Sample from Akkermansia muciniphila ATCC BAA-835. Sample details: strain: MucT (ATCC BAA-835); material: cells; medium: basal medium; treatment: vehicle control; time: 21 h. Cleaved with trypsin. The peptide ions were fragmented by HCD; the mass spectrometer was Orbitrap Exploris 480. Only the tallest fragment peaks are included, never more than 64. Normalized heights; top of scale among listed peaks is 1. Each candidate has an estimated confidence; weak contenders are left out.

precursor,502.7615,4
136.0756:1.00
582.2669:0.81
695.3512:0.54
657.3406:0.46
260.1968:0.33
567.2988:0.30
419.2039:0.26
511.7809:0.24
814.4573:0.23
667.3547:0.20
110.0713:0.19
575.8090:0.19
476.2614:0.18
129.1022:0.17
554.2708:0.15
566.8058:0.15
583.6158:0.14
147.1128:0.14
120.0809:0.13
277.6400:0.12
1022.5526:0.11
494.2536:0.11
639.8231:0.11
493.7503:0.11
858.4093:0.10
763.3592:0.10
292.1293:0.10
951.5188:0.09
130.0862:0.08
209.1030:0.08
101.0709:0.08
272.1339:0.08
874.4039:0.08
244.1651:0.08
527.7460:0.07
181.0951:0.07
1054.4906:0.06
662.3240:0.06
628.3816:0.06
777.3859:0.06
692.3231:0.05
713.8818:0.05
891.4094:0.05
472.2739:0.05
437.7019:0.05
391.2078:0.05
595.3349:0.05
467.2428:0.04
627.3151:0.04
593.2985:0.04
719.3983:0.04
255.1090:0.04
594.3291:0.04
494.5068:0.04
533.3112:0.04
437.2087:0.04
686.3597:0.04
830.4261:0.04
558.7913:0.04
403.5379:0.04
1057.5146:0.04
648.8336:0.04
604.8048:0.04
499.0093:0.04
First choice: DRFYIYQAHWRPDLK, secure, 99%
Chemical formula: C95H134N26O23 | Precursor error: +2.7 ppm | Intensity explained: 80% | Protein: Glycoside hydrolase family 2 sugar binding (Amuc_0290, B2UMS6) | Residues: 769-783 | Taxon: Akkermansia muciniphila | Precursor neutral mass: 2007.017 Da | Residues whose order the peaks leave open: D1-R2, P12-D13
Identified fragments: 101.07 -> imm. Q, 110.07 -> imm. H, 120.08 -> imm. F, 129.10 -> y1-H2O+, 130.09 -> y1-NH3+, 136.08 -> imm. Y, 147.11 -> y1+, 209.10 -> int(AH), 255.11 -> b2-NH3+, 260.20 -> y2+, 272.13 -> b2+, 292.13 -> int(YQ), 391.21 -> a3+, 419.20 -> b3+, 467.24 -> int(RFY), 472.27 -> y4+, 476.26 -> y7++, 511.78 -> y8++, 554.27 -> a4+, 566.81 -> y9-H2O++, 567.30 -> y9-NH3++, 575.81 -> y9++, 582.27 -> b4+, 583.62 -> b13+++, 628.38 -> y5+, 648.83 -> y10-NH3++, 657.34 -> y10++, 667.35 -> a5+, 695.35 -> b5+, 713.88 -> y11++, 814.46 -> y6+, 858.41 -> b6+, 951.52 -> y7+, 1022.55 -> y8+, 1057.51 -> b8+